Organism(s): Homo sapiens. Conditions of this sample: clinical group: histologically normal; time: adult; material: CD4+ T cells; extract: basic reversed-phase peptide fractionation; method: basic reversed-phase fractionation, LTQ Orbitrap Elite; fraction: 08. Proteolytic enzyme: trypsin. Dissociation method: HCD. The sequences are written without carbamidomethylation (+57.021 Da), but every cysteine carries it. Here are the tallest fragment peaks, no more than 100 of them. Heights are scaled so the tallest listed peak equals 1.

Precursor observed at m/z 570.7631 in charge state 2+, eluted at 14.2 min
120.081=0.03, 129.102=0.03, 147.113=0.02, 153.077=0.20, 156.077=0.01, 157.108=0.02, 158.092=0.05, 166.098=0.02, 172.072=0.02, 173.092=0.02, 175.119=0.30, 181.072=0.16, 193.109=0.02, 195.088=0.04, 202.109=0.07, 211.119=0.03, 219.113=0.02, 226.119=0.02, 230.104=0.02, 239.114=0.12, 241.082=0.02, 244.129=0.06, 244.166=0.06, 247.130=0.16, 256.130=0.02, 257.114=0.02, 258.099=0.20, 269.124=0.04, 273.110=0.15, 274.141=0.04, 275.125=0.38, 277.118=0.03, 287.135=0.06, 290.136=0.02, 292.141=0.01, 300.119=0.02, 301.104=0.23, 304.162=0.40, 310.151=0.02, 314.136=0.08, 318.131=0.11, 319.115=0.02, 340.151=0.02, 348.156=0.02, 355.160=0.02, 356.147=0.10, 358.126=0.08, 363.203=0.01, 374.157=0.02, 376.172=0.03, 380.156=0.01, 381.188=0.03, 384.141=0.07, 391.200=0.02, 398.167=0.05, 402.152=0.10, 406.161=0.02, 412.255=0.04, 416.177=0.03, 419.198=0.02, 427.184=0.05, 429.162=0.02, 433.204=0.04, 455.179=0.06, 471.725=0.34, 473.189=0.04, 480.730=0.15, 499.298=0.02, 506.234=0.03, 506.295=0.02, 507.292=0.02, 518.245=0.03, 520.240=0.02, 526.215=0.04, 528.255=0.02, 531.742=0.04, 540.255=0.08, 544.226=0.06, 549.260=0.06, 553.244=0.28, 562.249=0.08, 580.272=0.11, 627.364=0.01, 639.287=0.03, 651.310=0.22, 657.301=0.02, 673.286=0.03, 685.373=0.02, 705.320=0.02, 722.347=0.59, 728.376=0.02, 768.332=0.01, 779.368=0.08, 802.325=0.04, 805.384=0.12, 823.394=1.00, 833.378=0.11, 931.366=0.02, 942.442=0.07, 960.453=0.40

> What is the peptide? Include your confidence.
(+43.01)-HHTAAFEER (99%)

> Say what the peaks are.
Imm-F 120.08, a1 153.08, y1-H2O 157.11, y1-NH3 158.09, TA internal 173.09, y1 175.12, b1 181.07, HT-CO internal 211.12, AF internal 219.11, TAA-H2O internal 226.12, HT internal 239.11, TAA internal 244.13, FE internal 277.12, y2-NH3 287.14, a2 290.14, HTA-H2O internal 292.14, b2-H2O 300.12, y2 304.16, HTA internal 310.15, b2 318.13, AFE internal 348.16, HTAA internal 381.19, TAAF internal 391.20, FEE internal 406.16, y3-NH3 416.18, y3 433.20, y8-H2O(2+) 471.73, y8(2+) 480.73, parent-NH3(2+) 562.25, y4 580.27, y5 651.31, y6-NH3 705.32, y6 722.35, y7-H2O 805.38, y7 823.39, y8-H2O 942.44, y8 960.45

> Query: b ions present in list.
b1 and b2.